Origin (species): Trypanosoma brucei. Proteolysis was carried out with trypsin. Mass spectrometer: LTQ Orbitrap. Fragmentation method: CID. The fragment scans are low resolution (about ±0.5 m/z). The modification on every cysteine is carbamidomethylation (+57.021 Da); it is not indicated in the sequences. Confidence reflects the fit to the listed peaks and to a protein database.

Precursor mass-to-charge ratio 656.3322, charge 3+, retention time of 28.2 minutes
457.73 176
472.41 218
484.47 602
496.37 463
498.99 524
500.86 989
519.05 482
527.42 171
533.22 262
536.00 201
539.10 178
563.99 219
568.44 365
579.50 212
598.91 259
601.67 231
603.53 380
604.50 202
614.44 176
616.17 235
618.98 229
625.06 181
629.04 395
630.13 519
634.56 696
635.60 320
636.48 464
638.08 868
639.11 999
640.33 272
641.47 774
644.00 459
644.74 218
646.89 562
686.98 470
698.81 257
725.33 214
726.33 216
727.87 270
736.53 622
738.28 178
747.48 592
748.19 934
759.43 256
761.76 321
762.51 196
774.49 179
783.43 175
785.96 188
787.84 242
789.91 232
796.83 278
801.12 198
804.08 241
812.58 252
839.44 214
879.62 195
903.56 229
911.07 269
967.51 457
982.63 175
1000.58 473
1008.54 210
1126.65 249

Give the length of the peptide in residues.
19 amino acid residues.

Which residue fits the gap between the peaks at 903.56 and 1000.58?
The two peaks differ by 97.02; this matches proline (P), residue mass 97.05.

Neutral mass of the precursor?
By the relation M = (m/z − 1.00728) × 3, M is 1965.975 Da.

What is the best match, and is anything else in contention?
AGHMVPMDQPAAASTIIEK, probability 99%

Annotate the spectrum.
603.53 is y5; 761.76 is y7; 903.56 is y9; 1000.58 is y10; 500.86 is y10^2; 736.53 is y14^2; 785.96 is y15^2; 496.37 is b5; 839.44 is b8; 967.51 is b9; 484.47 is b9^2; 568.44 is b11^2; 789.91 is b16^2; 911.07 is b18^2 or y17-H2O^2